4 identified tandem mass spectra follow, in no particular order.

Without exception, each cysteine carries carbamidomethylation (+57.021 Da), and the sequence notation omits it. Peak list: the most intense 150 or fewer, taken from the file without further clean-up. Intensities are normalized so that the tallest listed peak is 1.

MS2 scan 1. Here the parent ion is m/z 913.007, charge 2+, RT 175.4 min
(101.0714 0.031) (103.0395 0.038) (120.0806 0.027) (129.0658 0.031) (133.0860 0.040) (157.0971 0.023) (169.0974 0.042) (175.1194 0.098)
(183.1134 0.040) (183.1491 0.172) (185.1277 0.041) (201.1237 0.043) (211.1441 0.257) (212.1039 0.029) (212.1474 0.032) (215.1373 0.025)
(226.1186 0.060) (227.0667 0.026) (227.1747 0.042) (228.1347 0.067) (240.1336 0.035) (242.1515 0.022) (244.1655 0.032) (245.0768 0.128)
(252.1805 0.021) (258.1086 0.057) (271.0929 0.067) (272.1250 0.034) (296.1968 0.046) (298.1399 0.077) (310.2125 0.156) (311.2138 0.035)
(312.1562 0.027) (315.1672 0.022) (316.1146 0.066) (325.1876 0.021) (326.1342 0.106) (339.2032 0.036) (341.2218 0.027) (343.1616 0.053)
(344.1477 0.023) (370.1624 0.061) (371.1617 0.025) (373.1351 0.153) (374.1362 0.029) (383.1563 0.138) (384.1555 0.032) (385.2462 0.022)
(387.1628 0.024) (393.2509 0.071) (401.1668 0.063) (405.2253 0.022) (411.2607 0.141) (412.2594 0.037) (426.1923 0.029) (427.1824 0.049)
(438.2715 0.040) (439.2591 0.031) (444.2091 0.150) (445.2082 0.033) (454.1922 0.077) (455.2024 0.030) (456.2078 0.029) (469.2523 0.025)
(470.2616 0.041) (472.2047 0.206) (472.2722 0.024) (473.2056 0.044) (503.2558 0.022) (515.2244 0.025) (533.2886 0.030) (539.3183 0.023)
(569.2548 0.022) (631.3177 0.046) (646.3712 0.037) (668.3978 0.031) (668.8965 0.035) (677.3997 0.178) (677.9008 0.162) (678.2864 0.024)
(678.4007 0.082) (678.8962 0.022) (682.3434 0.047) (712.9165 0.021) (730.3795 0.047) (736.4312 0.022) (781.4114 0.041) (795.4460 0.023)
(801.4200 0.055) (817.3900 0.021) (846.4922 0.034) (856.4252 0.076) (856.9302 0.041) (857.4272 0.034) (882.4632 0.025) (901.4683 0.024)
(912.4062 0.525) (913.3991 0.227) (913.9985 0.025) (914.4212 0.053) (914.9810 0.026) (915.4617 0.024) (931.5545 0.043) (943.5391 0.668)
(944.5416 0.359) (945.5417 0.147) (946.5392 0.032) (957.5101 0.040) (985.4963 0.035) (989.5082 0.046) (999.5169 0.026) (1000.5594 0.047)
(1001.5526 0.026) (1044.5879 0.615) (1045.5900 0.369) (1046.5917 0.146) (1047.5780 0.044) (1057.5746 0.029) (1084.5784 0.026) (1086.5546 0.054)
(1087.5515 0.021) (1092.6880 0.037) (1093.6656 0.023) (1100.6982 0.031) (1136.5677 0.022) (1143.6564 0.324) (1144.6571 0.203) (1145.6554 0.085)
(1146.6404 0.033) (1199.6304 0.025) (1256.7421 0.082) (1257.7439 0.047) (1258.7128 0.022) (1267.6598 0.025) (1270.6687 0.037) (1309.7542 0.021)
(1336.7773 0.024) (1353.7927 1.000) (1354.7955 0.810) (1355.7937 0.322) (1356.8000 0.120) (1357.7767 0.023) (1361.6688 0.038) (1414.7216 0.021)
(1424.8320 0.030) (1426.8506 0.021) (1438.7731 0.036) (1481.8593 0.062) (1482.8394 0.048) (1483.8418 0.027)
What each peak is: 1353.79 [y12], 1354.80 [y12 iso1], 943.54 [y8], 1044.59 [y9], 1045.59 [y9 iso1], 944.54 [y8 iso1], 1143.66 [y10], 1355.79 [y12 iso2], 211.14 [internal-PL], 472.20 [b5], 1144.66 [y10 iso1], 677.40 [y12(2+)], 183.15 [internal-PL-28], 677.90 [y12(2+) iso1], 310.21 [internal-PLV], 444.21 [a5], 945.54 [y8 iso2], 1046.59 [y9 iso2], 411.26 [internal-PLVT], 383.16 [b4-18], 245.08 [b2], 1356.80 [y12 iso3], 326.13 [b3-18], 175.12 [y1], 1145.66 [y10 iso2], 678.40 [y12(2+) iso2], 1256.74 [y11], 454.19 [b5-18], 228.13 [internal-VGA], 401.17 [b4], 1481.86 [y14], 226.12 [internal-GAP], 343.16 [internal-DVGA], 1257.74 [y11 iso1], 682.34 [b7], 473.21 [b5 iso1], 201.12 [internal-VT], 227.17 [internal-LL], 169.10 [internal-AP], 781.41 [b8], 183.11 [internal-VT-18], 646.37 [y5], 339.20 [internal-GAPL], 311.21 [internal-PLV iso1], 668.90 [y12-18(2+) iso1], 846.49 [y7], 272.13 [internal-DVG], 445.21 [a5 iso1], 946.54 [y8 iso3], 212.15 [internal-PL iso1], 129.07 [internal-GA], 668.40 [y12-18(2+)], 101.07 [imm(Q)], 533.29 [y4], 1424.83 [y13], 227.07 [b2-18], 882.46 [b9], 1336.78 [y12-17], 472.27 [y8(2+)], 539.32 [internal-PSLLQ], 344.15 [b3], 157.10 [internal-VG], 678.90 [y12(2+) iso3], 405.23 [y3], 569.25 [b6], 242.15 [internal-LQ], 712.92 [y13(2+)], 325.19 [internal-VGAP]
Proposed sequence: EDVGAPLVTPSLLQMVR (confidence 90%)

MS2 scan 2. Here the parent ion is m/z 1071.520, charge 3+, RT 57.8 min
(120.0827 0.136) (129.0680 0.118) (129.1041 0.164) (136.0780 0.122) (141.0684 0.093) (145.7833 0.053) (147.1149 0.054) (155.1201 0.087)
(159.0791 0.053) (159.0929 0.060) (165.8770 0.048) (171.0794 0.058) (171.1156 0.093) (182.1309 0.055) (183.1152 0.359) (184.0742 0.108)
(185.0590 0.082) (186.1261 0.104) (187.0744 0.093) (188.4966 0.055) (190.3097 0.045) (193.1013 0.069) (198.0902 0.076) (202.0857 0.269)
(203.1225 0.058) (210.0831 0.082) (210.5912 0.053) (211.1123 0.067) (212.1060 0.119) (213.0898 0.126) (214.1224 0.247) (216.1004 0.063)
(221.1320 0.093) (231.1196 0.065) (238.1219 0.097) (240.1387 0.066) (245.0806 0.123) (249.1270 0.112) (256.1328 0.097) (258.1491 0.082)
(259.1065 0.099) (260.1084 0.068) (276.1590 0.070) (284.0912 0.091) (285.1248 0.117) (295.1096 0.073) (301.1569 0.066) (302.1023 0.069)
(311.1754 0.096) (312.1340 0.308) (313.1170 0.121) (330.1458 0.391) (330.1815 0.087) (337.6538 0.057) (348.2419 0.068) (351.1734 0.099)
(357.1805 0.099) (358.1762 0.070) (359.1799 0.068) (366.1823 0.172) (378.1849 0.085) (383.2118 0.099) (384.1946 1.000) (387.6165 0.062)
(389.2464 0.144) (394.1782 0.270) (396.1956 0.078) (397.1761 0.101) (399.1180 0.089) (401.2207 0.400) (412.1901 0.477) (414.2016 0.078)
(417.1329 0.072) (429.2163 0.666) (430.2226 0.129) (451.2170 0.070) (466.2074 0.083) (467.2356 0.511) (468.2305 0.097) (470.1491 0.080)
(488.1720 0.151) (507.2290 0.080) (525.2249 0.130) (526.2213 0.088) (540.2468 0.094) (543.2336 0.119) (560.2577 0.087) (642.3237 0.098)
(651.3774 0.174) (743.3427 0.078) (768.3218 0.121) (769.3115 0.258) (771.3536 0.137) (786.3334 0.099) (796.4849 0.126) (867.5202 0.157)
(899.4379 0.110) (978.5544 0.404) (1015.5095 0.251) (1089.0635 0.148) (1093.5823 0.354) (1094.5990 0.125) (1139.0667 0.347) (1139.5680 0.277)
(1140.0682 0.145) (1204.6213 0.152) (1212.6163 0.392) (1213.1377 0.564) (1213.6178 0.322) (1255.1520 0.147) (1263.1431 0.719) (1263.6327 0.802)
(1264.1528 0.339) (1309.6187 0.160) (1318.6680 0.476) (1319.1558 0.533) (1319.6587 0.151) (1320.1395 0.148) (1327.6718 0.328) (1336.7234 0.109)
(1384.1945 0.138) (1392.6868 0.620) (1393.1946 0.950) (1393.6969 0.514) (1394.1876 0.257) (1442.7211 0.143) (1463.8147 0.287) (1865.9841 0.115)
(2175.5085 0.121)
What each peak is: 1393.19 [y23(2+) iso1], 1263.14 [y21(2+)], 429.22 [b5], 1392.69 [y23(2+)], 1393.70 [y23(2+) iso2], 412.19 [b5-17], 978.55 [y8], 401.22 [a5], 1212.62 [y20(2+)], 330.15 [b4], 1093.58 [y9], 1139.07 [y19(2+)], 312.13 [b4-18], 1463.81 [y12], 1139.57 [y19(2+) iso1], 1394.19 [y23(2+) iso3], 651.38 [y5], 129.10 [y1-18], 1204.62 [y10-18], 1140.07 [y19(2+) iso2], 389.25 [y3], 771.35 [b8-18], 120.08 [imm(F)], 430.22 [b5 iso1], 136.08 [imm(Y)], 313.12 [b4-17], 543.23 [b6-17], 129.07 [b2], 259.11 [internal-GSN], 383.21 [y6(2+)], 560.26 [b6], 378.18 [internal-FTF-18], 258.15 [y2-18], 396.20 [internal-FTF], 198.09 [b3-18], 276.16 [y2], 358.18 [internal-GSNV], 359.18 [internal-VMQ], 301.16 [internal-SNV], 216.10 [b3], 147.11 [y1]
Proposed sequence: AGSNVMQTFTFYASEDKLEN[+0.9840]RGNYVLEK (confidence 85%); or AGSNVMQTFTFYASEDKLENRGN[+0.9840]YVLEK (confidence 5%)
The fragments leave the site open.

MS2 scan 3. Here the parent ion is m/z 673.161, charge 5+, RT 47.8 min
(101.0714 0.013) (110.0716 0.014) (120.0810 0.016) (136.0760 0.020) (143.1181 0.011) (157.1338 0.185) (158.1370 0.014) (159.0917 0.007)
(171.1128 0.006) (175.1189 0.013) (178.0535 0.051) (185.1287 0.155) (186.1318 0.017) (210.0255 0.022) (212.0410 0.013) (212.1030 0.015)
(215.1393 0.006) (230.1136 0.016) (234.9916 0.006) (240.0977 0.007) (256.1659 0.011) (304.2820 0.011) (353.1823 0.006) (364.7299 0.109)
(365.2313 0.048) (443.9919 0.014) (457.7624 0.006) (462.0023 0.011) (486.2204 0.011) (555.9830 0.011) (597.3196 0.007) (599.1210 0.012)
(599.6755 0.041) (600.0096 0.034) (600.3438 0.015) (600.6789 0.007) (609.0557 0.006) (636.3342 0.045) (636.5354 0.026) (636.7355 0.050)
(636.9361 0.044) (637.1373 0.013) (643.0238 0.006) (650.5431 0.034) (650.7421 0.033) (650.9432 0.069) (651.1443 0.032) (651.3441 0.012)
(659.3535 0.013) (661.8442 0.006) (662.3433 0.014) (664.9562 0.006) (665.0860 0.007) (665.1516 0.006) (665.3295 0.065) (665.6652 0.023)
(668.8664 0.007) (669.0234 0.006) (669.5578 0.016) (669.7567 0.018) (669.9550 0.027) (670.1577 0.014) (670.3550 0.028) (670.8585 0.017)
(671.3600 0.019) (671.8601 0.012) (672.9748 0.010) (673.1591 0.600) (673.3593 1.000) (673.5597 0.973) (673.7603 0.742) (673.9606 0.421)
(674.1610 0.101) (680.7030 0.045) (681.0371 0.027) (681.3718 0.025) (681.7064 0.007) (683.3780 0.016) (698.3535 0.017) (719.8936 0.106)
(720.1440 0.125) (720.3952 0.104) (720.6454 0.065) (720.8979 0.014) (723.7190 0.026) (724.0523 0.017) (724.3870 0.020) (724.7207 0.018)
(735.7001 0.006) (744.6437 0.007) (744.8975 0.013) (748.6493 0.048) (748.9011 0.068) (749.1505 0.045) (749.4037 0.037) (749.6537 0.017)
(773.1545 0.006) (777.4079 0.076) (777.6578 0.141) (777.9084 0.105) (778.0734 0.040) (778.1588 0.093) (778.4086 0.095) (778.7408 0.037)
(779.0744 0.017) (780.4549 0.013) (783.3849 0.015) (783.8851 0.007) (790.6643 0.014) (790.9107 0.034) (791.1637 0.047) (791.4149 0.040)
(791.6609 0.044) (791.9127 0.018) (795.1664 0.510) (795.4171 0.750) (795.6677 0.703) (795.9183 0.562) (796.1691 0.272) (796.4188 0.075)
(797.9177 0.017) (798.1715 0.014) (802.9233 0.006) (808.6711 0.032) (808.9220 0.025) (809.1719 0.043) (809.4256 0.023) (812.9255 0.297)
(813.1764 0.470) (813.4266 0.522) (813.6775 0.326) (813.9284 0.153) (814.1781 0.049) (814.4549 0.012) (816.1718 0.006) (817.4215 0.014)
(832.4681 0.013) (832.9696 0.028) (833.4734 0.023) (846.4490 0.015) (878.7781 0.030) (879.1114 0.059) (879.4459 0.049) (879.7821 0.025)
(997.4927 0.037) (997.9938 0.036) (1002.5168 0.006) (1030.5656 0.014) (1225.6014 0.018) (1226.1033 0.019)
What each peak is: 673.36 [parent(5+) iso1], 673.56 [parent(5+) iso2], 673.76 [parent(5+) iso3], 673.16 [parent(5+)], 157.13 [a2], 185.13 [b2], 364.73 [y6(2+)], 778.41 [y20(3+) iso1], 650.94 [y28(5+) iso2], 748.90 [y13-17(2+)], 879.11 [b23(3+) iso1], 636.74 [y27(5+) iso2], 879.45 [b23(3+) iso2], 365.23 [y6(2+) iso1], 636.33 [y27(5+)], 680.70 [y18(3+)], 636.94 [y27(5+) iso3], 599.68 [y16(3+)], 778.07 [y20(3+)], 749.40 [y13-17(2+) iso1], 778.74 [y20(3+) iso2], 600.01 [y16(3+) iso1], 650.54 [y28(5+)], 650.74 [y28(5+) iso1], 651.14 [y28(5+) iso3], 878.78 [b23(3+)], 670.36 [y12-18(2+)], 669.96 [parent-17(5+) iso1], 681.04 [y18(3+) iso1], 636.54 [y27(5+) iso1], 723.72 [y19(3+)], 879.78 [b23(3+) iso3], 681.37 [y18(3+) iso2], 136.08 [imm(Y)], 724.39 [y19(3+) iso2], 671.36 [y12-18(2+) iso2], 724.72 [y19(3+) iso3], 669.76 [parent-17(5+)], 779.07 [y20(3+) iso3], 724.05 [y19(3+) iso1], 186.13 [b2 iso1], 670.86 [y12-18(2+) iso1], 120.08 [imm(F)], 669.56 [parent-18(5+)], 783.38 [b13(2+)], 600.34 [y16(3+) iso2], 158.14 [a2 iso1], 1030.57 [b9], 670.16 [parent-17(5+) iso2], 101.07 [imm(Q)], 175.12 [y1], 671.86 [y12-18(2+) iso3], 256.17 [b3], 486.22 [b5], 597.32 [b10(2+)], 783.89 [b13(2+) iso1], 681.71 [y18(3+) iso3], 600.68 [y16(3+) iso3], 353.18 [b4-18], 669.02 [b17(3+)], 457.76 [y8(2+)], 661.84 [b11(2+)]
Proposed sequence: LAADDFRLKYENEVALRQSVEADINGLRR (confidence 90%)

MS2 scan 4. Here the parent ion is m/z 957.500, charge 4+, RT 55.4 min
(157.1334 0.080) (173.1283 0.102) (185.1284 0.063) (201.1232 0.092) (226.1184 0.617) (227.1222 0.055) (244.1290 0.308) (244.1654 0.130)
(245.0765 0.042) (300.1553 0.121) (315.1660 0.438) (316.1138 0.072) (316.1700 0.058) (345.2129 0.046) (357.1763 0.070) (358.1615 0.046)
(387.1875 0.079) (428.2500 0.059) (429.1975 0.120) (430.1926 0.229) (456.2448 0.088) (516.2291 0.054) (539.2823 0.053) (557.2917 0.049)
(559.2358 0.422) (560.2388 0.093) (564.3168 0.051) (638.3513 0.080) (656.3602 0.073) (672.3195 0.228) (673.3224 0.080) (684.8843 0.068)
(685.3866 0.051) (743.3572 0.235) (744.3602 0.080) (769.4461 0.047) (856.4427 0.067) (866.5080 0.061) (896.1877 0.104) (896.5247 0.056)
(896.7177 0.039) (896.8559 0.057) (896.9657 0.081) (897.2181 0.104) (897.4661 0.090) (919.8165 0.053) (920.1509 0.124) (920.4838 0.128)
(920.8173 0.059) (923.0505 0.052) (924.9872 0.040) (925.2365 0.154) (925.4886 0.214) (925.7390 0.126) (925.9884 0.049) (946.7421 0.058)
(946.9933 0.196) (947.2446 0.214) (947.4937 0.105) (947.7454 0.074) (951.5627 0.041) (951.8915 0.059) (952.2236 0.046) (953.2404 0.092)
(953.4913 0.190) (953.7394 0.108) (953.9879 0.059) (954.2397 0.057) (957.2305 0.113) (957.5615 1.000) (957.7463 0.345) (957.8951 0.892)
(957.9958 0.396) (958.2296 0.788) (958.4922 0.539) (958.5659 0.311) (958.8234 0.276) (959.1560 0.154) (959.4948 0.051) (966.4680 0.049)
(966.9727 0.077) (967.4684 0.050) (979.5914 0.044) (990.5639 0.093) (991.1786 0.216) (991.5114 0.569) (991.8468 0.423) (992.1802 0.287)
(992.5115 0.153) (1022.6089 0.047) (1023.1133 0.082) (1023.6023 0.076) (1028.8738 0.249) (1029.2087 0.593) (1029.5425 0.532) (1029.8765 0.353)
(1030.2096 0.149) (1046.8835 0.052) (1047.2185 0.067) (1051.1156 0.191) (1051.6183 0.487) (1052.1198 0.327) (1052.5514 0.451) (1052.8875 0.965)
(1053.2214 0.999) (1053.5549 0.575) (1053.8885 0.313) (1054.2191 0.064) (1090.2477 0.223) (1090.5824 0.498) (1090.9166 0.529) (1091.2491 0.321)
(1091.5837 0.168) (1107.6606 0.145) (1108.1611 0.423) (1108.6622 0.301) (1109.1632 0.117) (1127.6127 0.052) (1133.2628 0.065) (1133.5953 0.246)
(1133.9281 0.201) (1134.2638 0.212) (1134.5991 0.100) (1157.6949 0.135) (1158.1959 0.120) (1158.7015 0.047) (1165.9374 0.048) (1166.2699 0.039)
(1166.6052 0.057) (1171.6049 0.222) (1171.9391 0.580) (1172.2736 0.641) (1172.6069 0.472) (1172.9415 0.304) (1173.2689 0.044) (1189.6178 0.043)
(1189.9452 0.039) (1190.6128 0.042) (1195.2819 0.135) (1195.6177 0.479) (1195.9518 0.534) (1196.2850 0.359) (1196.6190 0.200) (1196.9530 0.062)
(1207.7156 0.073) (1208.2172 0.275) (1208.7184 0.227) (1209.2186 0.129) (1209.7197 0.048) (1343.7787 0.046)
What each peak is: 1053.22 [y28(3+) iso2], 1052.89 [y28(3+) iso1], 1172.27 [y31(3+) iso2], 226.12 [b2-18], 1029.21 [y27(3+) iso1], 1171.94 [y31(3+) iso1], 1053.55 [y28(3+) iso3], 991.51 [y26(3+) iso1], 1195.95 [b32(3+) iso2], 1029.54 [y27(3+) iso2], 1090.92 [y29(3+) iso2], 1090.58 [y29(3+) iso1], 1195.62 [b32(3+) iso1], 1172.61 [y31(3+) iso3], 1052.55 [y28(3+)], 315.17 [b3], 991.85 [y26(3+) iso2], 559.24 [b5], 1196.29 [b32(3+) iso3], 1029.88 [y27(3+) iso3], 1091.25 [y29(3+) iso3], 244.13 [b2], 992.18 [y26(3+) iso3], 1028.87 [y27(3+)], 1133.60 [y30(3+) iso1], 743.36 [b7], 430.19 [b4], 672.32 [b6], 1090.25 [y29(3+)], 1171.60 [y31(3+)], 991.18 [y26(3+)], 925.49 [y33(4+) iso2], 1134.26 [y30(3+) iso3], 1133.93 [y30(3+) iso2], 953.49 [parent-17(4+) iso1], 925.24 [y33(4+) iso1], 1195.28 [b32(3+)], 244.17 [y2], 920.48 [y24(3+) iso2], 925.74 [y33(4+) iso3], 920.15 [y24(3+) iso1], 300.16 [internal-LAD], 429.20 [internal-LADE], 953.74 [parent-17(4+) iso2], 897.22 [y32(4+) iso2], 990.56 [y9], 560.24 [b5 iso1], 953.24 [parent-17(4+)], 897.47 [y32(4+) iso3], 456.24 [y4-17], 896.97 [y32(4+) iso1], 744.36 [b7 iso1], 673.32 [b6 iso1], 966.97 [y17(2+) iso1], 316.11 [internal-ADE], 357.18 [internal-DLQ], 684.88 [y12(2+)], 856.44 [b8], 1133.26 [y30(3+)], 953.99 [parent-17(4+) iso3], 428.25 [internal-LKGE], 920.82 [y24(3+) iso3], 316.17 [b3 iso1], 227.12 [b2-18 iso1], 919.82 [y24(3+)], 1127.61 [y10], 685.39 [y12(2+) iso1], 564.32 [y10(2+)], 967.47 [y17(2+) iso2], 966.47 [y17(2+)], 345.21 [y3], 358.16 [internal-DEL], 924.99 [y33(4+)], 896.72 [y32(4+)]
Proposed sequence: [+43.0058]-SLADELALVDVLEDKLKGEMMDLQHGSLFLQTPK (confidence 99%)

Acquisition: Species of origin: Homo sapiens. Proteins were digested with trypsin. Peptides were fragmented with HCD.